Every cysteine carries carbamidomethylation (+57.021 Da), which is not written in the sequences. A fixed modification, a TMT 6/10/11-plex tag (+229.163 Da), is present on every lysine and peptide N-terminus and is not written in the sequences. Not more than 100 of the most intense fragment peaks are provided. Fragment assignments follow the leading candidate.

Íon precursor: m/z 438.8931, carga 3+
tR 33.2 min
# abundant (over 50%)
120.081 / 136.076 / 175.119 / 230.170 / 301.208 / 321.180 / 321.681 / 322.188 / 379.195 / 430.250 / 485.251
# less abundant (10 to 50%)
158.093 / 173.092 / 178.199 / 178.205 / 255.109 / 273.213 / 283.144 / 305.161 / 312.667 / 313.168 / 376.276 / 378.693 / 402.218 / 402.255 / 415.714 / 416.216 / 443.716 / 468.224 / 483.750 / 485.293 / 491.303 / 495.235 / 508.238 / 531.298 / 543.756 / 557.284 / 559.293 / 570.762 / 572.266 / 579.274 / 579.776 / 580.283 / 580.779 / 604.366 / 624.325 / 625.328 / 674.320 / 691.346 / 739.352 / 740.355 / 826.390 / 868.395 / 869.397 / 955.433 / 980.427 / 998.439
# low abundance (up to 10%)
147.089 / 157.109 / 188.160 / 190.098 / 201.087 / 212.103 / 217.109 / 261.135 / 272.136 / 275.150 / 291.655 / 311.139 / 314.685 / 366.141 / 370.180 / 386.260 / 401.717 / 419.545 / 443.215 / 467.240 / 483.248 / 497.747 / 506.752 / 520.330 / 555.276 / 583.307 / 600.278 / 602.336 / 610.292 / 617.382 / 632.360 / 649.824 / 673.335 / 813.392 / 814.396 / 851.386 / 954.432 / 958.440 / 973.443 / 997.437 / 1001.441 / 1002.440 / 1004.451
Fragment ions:
m/z 120.081: imm. F
m/z 136.076: imm. Y
m/z 157.109: y1-H2O
m/z 158.093: y1-NH3
m/z 175.119: y1
m/z 230.170: cleaved tag
m/z 272.136: int DR
m/z 273.213: a1
m/z 283.144: int YF-CO
m/z 301.208: b1
m/z 305.161: y2-NH3
m/z 311.139: int YF
m/z 312.667: y4-NH3 2+
m/z 321.180: y4 2+
m/z 322.188: y2
m/z 370.180: y5-NH3 2+
m/z 378.693: y5 2+
m/z 402.255: a2
m/z 415.714: b5 2+
m/z 430.250: b2
m/z 443.215: y6 2+
m/z 467.240: y3-H2O
m/z 468.224: y3-NH3
m/z 485.251: y3
m/z 531.298: a3
m/z 559.293: b3
m/z 624.325: y4-NH3
m/z 674.320: b4
m/z 739.352: y5-NH3
m/z 813.392: b5-NH3
m/z 868.395: y6-NH3
m/z 997.437: y7-NH3
Match: AEEDRYFR 99%
Monoisotopic mass: 1313.6567 Da
Explained intensity: 52%
Backbone bonds with an ion: 7 of 7
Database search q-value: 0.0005
Protein match: ATPase inhibitor, mitochondrial (Atp5if1, O35143)
Residues: 53-60
Organism: Mus musculus
Neutral mass: 1313.657 Da

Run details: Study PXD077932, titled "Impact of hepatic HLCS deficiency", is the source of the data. Sample species: Mus musculus. Peptides were produced with trypsin as the protease. Note that the data were acquired on Orbitrap Fusion Lumos with HCD fragmentation.